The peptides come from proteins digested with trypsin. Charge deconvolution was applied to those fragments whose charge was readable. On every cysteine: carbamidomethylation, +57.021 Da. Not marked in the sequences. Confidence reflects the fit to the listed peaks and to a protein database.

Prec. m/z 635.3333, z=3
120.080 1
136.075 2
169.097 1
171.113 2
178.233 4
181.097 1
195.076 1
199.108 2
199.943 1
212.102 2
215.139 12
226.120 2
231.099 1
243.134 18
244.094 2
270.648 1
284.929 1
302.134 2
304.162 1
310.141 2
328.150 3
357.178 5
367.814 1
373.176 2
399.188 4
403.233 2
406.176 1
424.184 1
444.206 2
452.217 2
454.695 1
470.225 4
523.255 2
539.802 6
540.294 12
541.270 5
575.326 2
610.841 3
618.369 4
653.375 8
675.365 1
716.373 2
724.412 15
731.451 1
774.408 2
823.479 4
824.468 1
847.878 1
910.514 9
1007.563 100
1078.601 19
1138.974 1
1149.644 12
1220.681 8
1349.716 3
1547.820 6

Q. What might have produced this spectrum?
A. IENPTEAAAPSVAIHVER
Assignment confidence: firm

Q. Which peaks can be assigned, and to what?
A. 304.16 y2, 403.23 y3, 540.29 y4, 270.65 y4++, 653.38 y5, 724.41 y6, 823.48 y7, 910.51 y8, 1007.56 y9, 1078.60 y10, 539.80 y10++, 1149.64 y11, 575.33 y11++, 1220.68 y12, 610.84 y12++, 1349.72 y13, 675.37 y13++, 1547.82 y15, 774.41 y15++, 243.13 b2, 357.18 b3, 523.26 y4-NH3, 215.14 a2, 169.10 int(AP), 171.11 int(VA), 181.10 int(PT-H2O), 199.11 int(PT), 212.10 int(NP), 231.10 int(TE), 244.09 int(EN), 302.13 int(TEA), 310.14 int(PTE-H2O), 328.15 int(PTE), 373.18 int(TEAA), 399.19 int(PTEA), 470.23 int(PTEAA)

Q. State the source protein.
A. Transporter (LOC113508023, A0A7E5X284, Trichoplusia ni), residues 4 to 21.